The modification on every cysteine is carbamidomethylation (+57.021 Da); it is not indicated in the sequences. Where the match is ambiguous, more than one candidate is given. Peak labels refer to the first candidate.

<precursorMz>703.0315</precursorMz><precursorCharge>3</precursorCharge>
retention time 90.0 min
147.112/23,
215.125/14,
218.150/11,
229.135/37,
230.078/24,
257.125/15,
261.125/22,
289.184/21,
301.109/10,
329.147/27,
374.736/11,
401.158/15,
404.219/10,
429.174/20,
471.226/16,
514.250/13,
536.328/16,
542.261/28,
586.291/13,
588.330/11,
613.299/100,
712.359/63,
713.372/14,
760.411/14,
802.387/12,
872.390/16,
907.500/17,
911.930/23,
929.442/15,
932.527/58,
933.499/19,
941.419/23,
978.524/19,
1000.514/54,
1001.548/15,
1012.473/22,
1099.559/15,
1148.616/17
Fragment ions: 147.112 y1 | 218.150 y2 | 230.078 internal ND | 261.125 b2 | 289.184 y3 | 329.147 internal VND | 404.219 y4 | 429.174 b4-H2O | 542.261 b5-H2O | 588.330 y6 | 613.299 b6-H2O | 712.359 b7-H2O | 760.411 y8 | 907.500 y9 | 978.524 y10 | 1012.473 b10-H2O | 1148.616 y12
Suggested sequence: M(+15.99)LADLAVNDAVAFTALADAAK
How sure: high
Not ruled out: none
Modified residues: oxidation on M1 | Elemental formula: C92H151N23O31S | Bonds covered: 10 of 20 | Source protein: Large ribosomal subunit protein bL20 (rplT, P66112) | Order taken from the database: M1-L2, A3-D9, A10-V11, T14-A15, L16-A17

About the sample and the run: Sample source (organism): Streptococcus pneumoniae TIGR4. Recorded for this sample: strain: TIGR4; material: purified 70S ribosome; genotype: wild type; extract: in-gel trypsin digest, three gel slices. Cleavage enzyme: trypsin. Data acquired on Q Exactive HF.